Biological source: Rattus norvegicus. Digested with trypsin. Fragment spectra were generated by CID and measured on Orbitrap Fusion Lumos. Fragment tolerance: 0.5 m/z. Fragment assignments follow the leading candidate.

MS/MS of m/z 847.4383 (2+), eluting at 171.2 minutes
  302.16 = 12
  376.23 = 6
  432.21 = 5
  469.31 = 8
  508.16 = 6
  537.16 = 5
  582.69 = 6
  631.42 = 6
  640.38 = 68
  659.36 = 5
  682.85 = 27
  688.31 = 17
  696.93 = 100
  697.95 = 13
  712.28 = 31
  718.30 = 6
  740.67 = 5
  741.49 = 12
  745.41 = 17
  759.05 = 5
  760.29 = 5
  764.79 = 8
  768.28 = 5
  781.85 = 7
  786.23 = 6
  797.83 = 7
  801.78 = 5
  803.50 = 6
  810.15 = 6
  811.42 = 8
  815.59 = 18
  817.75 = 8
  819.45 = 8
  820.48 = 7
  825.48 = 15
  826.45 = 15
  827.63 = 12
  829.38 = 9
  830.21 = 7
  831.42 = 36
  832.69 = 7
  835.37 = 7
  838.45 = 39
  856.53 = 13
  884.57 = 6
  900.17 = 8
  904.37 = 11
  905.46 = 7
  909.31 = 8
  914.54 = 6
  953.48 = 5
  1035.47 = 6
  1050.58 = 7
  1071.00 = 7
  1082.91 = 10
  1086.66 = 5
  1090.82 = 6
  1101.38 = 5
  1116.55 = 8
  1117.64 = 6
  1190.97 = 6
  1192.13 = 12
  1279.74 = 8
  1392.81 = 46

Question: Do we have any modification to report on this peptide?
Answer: Yes, the following: a TMT 6/10/11-plex tag on the N-terminus.

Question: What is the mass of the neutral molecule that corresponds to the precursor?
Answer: Take the m/z, subtract 1.00728, multiply what remains by 2, and you get 1692.862 Da.

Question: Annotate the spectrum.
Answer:
ion	m/z
y2	302.16
y8	953.48
b2	432.21
b5	741.49
b6	856.53
b8	1050.58
b10	1279.74
b10++	640.38
b11	1392.81
b11++	696.93
b12++	745.41

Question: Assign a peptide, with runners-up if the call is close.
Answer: {"(tmt)-TTPVIDGHNDLPW": "99%"}

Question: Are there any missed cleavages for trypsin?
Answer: The peptide contains none.